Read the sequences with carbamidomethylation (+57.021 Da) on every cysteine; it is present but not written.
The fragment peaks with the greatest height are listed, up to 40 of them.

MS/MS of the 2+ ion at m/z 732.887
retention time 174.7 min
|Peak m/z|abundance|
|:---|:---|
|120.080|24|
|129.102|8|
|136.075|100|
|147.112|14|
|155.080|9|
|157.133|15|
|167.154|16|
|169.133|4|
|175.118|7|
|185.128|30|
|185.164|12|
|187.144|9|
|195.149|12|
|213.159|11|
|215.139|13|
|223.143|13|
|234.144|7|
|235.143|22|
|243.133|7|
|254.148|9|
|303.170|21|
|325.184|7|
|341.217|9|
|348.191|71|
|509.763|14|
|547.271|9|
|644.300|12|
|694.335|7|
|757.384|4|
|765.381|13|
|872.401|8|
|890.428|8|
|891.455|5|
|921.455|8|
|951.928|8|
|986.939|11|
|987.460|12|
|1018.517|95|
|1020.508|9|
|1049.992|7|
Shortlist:
1. ALYVPGVAFGDIDK (prob. 99%)
Modified residues: none; Matched intensity: 63%; Protein: PHD finger protein 14 (PHF14, O94880); Residues the ladder does not order: A1-L2, P5-V7, G10-D13
Interpreted peaks:
imm Y	136.075
y10	1018.517
b3	348.191
b2	185.128
imm F	120.080
a2	157.133
y1	147.112
y10 2+	509.763
y7	765.381
PG internal	155.080
y5	547.271
VPG internal	254.148
y1-H2O	129.102
y6	694.335
PGVA internal	325.184

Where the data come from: Organism: Homo sapiens. Sample details: material: colorectal tissue, microdissected cells (FFPE); clinical group: cancer. Fragmentation was carried out by HCD.